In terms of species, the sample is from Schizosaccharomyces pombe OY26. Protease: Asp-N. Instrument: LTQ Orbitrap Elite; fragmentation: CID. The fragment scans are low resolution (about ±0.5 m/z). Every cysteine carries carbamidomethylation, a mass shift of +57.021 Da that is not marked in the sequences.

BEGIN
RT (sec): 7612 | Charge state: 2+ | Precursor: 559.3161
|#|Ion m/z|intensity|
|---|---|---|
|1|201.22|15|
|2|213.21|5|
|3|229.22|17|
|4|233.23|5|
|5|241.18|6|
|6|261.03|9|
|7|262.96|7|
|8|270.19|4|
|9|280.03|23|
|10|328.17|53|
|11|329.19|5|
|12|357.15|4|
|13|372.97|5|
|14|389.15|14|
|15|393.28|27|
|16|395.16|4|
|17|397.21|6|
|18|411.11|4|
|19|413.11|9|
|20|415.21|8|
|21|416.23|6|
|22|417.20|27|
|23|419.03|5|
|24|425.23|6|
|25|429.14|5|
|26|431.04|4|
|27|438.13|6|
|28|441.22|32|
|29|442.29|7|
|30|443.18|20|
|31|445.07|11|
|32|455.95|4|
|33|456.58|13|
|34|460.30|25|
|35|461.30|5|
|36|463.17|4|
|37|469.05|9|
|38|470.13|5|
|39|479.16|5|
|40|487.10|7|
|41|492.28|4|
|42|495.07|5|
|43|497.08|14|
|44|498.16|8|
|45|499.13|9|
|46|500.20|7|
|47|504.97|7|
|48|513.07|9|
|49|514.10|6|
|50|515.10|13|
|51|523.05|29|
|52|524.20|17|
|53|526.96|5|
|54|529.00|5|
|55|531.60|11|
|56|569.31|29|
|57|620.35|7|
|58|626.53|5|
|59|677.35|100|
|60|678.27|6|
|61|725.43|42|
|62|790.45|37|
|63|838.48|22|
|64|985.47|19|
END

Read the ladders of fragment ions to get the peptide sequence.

Precursor m/z = 559.3161, charge = 2+, neutral mass = 1116.618 Da.

y fragments, read from the C-terminus, starting with one water and one proton (19.018):
y2 280.03: +261.01 = perhaps C(+57.02) + T, or F + N, or M(+15.99) + N (order unknown)
y3 393.28: +113.25 = L/I
y4 492.28: +99.00 = V
y ion 620.35: +128.07 = perhaps K/Q, or A + G (order unknown)
y ion 677.35: +57.00 = G
y ion 790.45: +113.10 = L/I
Going from the last y ion to the whole peptide (MH+): 327.17 = a gap, left open

b series (read from the N-terminus; start 1.007, a proton):
b2 229.22: +228.21 = perhaps D + L/I, or E + V, or M + P, or N + N (order unknown)
b3 328.17: +98.95 = V
b4 441.22: +113.05 = L/I
b ion 569.31: +128.09 = perhaps K/Q, or A + G (order unknown)
b ion 725.43: +156.12 = perhaps R, or G + V (order unknown)
b ion 838.48: +113.05 = L/I
b ion 985.47: +146.99 = F
From the final b ion to the whole peptide (MH+ minus water): 114.14 = N

From b 569.31, y 620.35 and the neutral mass: 71.03 = A
From b 569.31, y 492.28 and the neutral mass: 57.04 = G

So far the sequence reads [228.21 Da]VLGAGVLFN, with masses in place of the unread parts. Mass does not tell L from I, so L stands for either.

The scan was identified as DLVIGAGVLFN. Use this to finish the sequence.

The gap of 228.21 is DL, calculated 228.111.
Its calculated mass is 1116.618 Da, and the precursor gives 1116.618.

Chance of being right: 99%
Peaks accounted for: 201.22 [a2], 229.22 [b2], 280.03 [y2], 328.17 [b3], 393.28 [y3], 441.22 [b4], 442.29 [b4 iso1], 492.28 [y4], 569.31 [b6], 620.35 [y6], 677.35 [y7], 678.27 [y7 iso1], 725.43 [b8], 790.45 [y8], 838.48 [b9], 985.47 [b10]